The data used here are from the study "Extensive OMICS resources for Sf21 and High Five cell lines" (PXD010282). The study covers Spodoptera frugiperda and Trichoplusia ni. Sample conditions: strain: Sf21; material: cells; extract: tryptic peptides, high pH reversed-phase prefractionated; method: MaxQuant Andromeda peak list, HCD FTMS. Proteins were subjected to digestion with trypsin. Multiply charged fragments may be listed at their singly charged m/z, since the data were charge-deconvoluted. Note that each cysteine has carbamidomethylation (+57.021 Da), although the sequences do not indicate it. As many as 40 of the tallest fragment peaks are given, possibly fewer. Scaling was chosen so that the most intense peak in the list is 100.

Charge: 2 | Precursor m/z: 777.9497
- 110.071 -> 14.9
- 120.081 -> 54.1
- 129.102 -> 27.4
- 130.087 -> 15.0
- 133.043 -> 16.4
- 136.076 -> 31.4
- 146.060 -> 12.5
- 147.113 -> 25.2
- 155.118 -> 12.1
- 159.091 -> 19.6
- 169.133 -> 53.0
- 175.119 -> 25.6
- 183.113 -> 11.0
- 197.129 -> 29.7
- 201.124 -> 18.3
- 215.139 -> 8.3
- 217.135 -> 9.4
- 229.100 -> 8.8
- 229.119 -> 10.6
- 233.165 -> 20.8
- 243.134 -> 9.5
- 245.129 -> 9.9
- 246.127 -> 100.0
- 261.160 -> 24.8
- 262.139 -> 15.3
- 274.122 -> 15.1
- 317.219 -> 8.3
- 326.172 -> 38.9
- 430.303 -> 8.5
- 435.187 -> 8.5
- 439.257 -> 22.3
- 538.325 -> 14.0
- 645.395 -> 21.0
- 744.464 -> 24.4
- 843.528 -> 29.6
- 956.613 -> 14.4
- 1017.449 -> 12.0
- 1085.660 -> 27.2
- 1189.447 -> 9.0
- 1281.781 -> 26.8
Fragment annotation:
y1-H2O	129.102
y1-NH3	130.087
a1	133.043
y1	147.113
a2	246.127
b2	274.122
y3	317.219
internal-PVE	326.172
y4	430.303
internal-LPVE	439.257
internal-PVEIV	538.325
y6	645.395
y7	744.464
y8	843.528
y9	956.613
y10	1085.660
y12	1281.781
First choice: CLPVEIVVSQLGLK, 99%
Mods: only the fixed ones
Formula: C70H123N17O20S
Bond coverage: 9 of 13
Measured neutral mass: 1553.885 Da